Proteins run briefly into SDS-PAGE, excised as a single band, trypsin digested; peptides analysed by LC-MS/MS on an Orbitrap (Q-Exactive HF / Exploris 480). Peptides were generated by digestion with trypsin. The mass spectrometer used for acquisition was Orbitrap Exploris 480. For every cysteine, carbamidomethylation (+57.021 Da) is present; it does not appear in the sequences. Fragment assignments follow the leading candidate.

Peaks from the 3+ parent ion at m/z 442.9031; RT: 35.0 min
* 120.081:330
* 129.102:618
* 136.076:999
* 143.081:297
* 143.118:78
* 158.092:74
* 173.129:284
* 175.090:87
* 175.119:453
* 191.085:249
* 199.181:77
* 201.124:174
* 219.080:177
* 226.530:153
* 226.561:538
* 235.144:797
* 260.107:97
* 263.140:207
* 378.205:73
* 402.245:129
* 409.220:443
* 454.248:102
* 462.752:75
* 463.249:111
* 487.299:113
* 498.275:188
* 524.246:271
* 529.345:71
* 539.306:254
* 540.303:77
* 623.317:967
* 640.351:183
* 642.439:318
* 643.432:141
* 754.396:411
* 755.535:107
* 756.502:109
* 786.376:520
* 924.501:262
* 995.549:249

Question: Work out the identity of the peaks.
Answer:
158.092  y1-NH3
173.129  a2
175.119  y1
201.124  b2
260.107  int. MAG
402.245  y3
454.248  y8-NH3 2+
462.752  y8 2+
498.275  y9 2+
539.306  y4
623.317  y5-NH3
640.351  y5
754.396  y6
924.501  y8
995.549  y9

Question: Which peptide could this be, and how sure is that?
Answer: ISMAGLNTHNIR, 99%

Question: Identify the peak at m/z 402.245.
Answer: Peak at m/z 402.245, assigned y3: the last 3 residues (NIR), charge 1+.

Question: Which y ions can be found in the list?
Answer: y1, y3, y4, y5, y6, y8 and y9.